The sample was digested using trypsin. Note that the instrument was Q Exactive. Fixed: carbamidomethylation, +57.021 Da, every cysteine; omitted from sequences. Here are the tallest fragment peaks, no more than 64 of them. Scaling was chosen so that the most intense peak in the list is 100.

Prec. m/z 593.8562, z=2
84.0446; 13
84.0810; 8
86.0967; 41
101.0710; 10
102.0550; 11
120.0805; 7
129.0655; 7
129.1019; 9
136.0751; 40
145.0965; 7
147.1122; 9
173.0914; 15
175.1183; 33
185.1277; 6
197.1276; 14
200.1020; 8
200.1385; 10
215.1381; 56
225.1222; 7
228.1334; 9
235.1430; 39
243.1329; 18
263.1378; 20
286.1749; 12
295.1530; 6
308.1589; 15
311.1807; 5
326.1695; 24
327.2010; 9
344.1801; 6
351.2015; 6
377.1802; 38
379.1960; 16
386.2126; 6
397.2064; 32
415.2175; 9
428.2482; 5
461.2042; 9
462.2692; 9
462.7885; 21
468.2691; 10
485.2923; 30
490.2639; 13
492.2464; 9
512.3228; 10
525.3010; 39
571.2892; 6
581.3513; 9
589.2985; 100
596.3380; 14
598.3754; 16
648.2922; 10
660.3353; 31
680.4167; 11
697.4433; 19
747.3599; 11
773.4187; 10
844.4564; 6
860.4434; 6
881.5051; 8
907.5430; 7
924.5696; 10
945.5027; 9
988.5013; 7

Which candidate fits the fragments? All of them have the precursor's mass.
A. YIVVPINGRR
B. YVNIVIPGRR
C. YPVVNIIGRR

YVNIVIPGRR, candidate B. Matched b and y fragment ions: 2 for A, 10 for B and 2 for C.

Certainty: 0.99
Matched peaks: 86.10 is immonium L/I, 136.08 is immonium Y, 235.14 is a2, 377.18 is b3, 175.12 is y1, 485.29 is y4, 462.79 is y8 2+, 263.14 is b2, 697.44 is y6, 598.38 is y5, 490.26 is b4, 680.42 is y6-NH3, 924.57 is y8, 512.32 is y9 2+, 468.27 is y4-NH3, 462.27 is a4, 327.20 is internal VNI, 581.35 is y5-NH3, 907.54 is y8-NH3, 311.18 is internal PGR
Likely interfering peptide: EITALAPPTM[Oxidation]K (2+), giving 147.11 is y1, 243.13 is b2, 344.18 is b3, 415.22 is b4, 492.25 is y4, 589.30 is y5, 660.34 is y6, 773.42 is y7, 844.46 is y8, 945.50 is y9